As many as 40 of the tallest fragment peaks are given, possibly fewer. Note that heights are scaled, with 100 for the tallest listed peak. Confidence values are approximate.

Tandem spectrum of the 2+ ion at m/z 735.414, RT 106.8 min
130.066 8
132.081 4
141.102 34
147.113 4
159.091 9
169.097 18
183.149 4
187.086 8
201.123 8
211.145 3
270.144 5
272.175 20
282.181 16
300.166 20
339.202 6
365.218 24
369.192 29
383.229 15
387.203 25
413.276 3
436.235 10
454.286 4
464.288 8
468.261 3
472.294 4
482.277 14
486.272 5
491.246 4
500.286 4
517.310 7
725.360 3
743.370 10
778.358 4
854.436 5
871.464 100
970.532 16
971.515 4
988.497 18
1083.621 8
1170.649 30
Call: LWSLVPQEVRDK (prob. 0.99)
Mods: none | Theoretical neutral mass: 1468.8038 Da | Protein's organism: Caenorhabditis elegans | Measured neutral mass: 1468.813 Da
Fragment annotation:
147.113: y1
159.091: immonium W
201.123: int SL
272.175: a2
369.192: b3-H2O
387.203: b3
436.235: y7++
472.294: a4
482.277: b4-H2O
486.272: int WSLV
500.286: b4
517.310: y4
725.360: int PQEVRD
854.436: y7-NH3
871.464: y7
970.532: y8
1083.621: y9
1170.649: y10

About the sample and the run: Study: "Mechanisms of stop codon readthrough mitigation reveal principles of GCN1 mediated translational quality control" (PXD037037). Species in the dataset: Caenorhabditis elegans and Homo sapiens. Proteins were cut into peptides with trypsin. Measured on Q Exactive HF (HCD).